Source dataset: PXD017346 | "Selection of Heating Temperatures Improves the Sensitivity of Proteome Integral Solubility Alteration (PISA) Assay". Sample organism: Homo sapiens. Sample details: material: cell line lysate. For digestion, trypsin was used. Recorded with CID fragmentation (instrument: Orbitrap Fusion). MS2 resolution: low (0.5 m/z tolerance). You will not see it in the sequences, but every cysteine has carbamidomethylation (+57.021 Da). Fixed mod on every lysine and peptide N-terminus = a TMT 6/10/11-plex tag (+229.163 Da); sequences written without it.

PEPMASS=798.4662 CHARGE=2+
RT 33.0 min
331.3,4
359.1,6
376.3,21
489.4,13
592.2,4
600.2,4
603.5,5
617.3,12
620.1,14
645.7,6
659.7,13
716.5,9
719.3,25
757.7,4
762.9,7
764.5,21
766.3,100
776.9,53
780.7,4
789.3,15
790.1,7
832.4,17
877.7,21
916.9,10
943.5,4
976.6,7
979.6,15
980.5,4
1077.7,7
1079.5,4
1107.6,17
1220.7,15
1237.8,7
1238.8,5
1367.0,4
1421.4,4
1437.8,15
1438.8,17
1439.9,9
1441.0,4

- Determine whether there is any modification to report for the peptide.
  No, none.

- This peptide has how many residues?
  The peptide is 9 residues long.

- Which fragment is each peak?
  331.3 = a1; 359.1 = b1; 376.3 = y1; 489.4 = y2; 592.2 = a3; 617.3 = y3; 719.3 = b4; 764.5 = y4; 789.3 = parent-H2O^2; 832.4 = b5; 877.7 = y5; 976.6 = y6; 979.6 = b6; 980.5 = b6 M+1; 1077.7 = y7; 1079.5 = a7; 1107.6 = b7; 1220.7 = b8; 1237.8 = y8; 1238.8 = y8 M+1

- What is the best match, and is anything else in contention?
  ECTVLFQIK
P(correct): 99%

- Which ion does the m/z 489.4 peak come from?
  The peak at m/z 489.4 comes from y2, that is, the last 2 residues (IK), charge 1+.

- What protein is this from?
  DNA repair protein RAD51 homolog 3 (RAD51C, O43502), residues 334 to 342.

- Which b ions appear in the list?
  b1, b4, b5, b6, b7 and b8.